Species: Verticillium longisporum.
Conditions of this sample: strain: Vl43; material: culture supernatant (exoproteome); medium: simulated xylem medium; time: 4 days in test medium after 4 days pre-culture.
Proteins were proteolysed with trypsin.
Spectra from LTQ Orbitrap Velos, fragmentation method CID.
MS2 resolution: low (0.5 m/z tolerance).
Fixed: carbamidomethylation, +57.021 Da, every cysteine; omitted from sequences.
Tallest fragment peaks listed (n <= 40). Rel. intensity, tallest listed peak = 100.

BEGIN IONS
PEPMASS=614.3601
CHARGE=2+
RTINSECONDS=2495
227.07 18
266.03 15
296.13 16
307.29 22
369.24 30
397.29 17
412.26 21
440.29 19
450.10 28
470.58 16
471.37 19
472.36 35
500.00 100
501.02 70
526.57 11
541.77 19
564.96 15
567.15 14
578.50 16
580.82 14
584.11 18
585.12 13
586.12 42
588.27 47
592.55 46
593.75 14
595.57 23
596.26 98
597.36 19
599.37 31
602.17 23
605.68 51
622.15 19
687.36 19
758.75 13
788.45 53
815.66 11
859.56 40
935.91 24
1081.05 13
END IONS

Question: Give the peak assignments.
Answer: 307.29: y2 | 369.24: b4 | 412.26: a5 | 440.29: b5 | 588.27: y5 | 605.68: p-H2O++ | 687.36: y6 | 788.45: y7 | 859.56: y8

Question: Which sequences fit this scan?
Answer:
#1 AALLATVPLACK - 0.99

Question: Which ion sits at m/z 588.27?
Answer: The identity of the m/z 588.27 peak is y5: the last 5 residues (PLACK), charge 1+.

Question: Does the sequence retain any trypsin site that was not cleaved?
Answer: Zero missed sites.